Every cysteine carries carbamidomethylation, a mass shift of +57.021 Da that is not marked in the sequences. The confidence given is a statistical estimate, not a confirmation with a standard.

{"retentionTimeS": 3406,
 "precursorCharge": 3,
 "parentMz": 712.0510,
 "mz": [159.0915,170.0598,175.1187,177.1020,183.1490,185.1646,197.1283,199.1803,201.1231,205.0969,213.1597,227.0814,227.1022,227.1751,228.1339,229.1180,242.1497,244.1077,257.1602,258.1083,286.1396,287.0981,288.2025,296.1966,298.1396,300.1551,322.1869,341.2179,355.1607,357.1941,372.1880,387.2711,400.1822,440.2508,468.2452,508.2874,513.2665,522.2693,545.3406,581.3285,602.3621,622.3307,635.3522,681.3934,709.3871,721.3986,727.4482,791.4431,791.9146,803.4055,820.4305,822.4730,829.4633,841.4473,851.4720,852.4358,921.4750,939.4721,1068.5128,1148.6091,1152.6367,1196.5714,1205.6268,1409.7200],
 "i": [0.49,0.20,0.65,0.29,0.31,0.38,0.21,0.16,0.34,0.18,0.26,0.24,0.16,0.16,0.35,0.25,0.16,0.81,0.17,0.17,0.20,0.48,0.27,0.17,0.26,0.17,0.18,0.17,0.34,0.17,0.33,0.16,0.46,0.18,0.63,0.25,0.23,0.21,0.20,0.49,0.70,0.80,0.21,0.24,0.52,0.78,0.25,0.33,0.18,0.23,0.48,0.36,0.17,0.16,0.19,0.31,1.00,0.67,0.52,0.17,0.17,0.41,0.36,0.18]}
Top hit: GDNLILVGFGGGLTW[Dioxidation]GSAVIR
Reliability: 90%
Mods: dioxidation on W15
Chemical formula: C96H152N26O29
Calculated monoisotopic mass: 2133.1219 Da
Error: +4.4 ppm
Explained intensity: 33%
Measured neutral mass: 2133.131 Da
Order taken from the database: G1-N3, L6-V7, G8-F9, G11-L13, S17-A18
Identified fragments: 921.4750 [y8], 602.3621 [y6], 175.1187 [y1], 159.0915 [W immonium], 287.0981 [b3], 820.4305 [y7], 400.1822 [b4], 1205.6268 [y12], 228.1339 [internal GGL], 372.1880 [a4], 288.2025 [y2], 513.2665 [b5], 803.4055 [y7-NH3], 545.3406 [y5], 1409.7200 [y14], 1148.6091 [y11], 341.2179 [internal NLI], 387.2711 [y3]

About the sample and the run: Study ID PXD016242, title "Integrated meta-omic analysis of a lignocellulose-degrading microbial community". Sample details: organism: SEM1b microbial consortium (Ruminiclostridium thermocellum, Coprothermobacter proteolyticus, Methanothermobacter thermautotrophicus and others); material: cells from culture; medium: spruce cellulose medium; time: 13 h. enzyme=trypsin. The peptide ions were fragmented by HCD; the mass spectrometer was Q Exactive.